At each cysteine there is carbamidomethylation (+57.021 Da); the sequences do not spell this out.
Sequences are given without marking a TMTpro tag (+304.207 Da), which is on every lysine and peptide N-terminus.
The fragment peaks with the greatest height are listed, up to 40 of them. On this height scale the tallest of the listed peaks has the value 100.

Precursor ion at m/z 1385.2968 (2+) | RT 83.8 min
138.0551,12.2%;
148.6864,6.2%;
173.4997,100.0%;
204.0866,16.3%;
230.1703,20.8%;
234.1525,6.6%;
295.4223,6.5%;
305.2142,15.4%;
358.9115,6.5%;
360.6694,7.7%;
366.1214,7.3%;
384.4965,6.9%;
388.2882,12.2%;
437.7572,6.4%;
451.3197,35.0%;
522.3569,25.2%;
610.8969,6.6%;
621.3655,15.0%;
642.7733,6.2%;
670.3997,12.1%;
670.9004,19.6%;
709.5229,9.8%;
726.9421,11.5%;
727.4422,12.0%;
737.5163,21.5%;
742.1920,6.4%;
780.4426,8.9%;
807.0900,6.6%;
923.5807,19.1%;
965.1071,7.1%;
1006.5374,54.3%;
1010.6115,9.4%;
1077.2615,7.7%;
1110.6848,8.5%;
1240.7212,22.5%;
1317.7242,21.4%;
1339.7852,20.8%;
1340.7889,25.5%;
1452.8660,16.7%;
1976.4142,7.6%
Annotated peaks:
451.3197  y1
522.3569  y2
780.4426  y4
1006.5374  y6
1317.7242  y9
737.5163  b1
923.5807  b3
1010.6115  b4
1240.7212  b6
1339.7852  b7
1452.8660  b8
726.9421  b8++
709.5229  a1
305.2142  intact tag
727.4422  b8++ M+1
1340.7889  b7 M+1
Match: KGESVMVLPTLPEEEAK
Est. probability: 0.99
Mods: only the fixed ones; Calculated monoisotopic mass: 2768.5816 Da; From protein: Peroxiredoxin-6 (Prdx6, O35244); Residues whose order the peaks leave open: G2-E3, V5-M6, P9-L11, P12-E13

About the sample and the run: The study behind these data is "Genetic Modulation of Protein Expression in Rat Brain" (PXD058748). Taxon: Rattus norvegicus. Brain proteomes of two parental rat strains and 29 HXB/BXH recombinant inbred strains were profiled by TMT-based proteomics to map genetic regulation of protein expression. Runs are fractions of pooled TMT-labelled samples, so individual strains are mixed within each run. The digestion used trypsin. Note that the data were acquired on Orbitrap Fusion with HCD fragmentation.